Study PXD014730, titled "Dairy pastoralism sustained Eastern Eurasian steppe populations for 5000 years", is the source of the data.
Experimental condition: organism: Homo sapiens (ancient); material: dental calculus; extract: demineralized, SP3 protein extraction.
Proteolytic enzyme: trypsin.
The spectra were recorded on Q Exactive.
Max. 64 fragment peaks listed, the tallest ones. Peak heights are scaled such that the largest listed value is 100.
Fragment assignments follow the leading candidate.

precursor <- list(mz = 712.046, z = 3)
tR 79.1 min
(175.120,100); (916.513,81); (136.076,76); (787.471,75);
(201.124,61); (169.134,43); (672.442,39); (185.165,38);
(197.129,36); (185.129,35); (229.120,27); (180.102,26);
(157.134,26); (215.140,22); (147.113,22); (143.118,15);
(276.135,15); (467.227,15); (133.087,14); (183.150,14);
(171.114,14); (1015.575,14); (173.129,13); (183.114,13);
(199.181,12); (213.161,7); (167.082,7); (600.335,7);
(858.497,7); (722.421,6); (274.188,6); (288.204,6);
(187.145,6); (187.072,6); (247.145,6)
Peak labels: 175.120 y1, 288.204 y2, 672.442 y6, 787.471 y7, 916.513 y8, 1015.575 y9, 600.335 y11++, 276.135 b2
Proposed peptide: FQQVFVGEPSVEDTVAILR
ID confidence: 90%
Modified residues: none
Formula: C97H152N24O30
Explained intensity: 37%
Cleavages seen: 8 of 18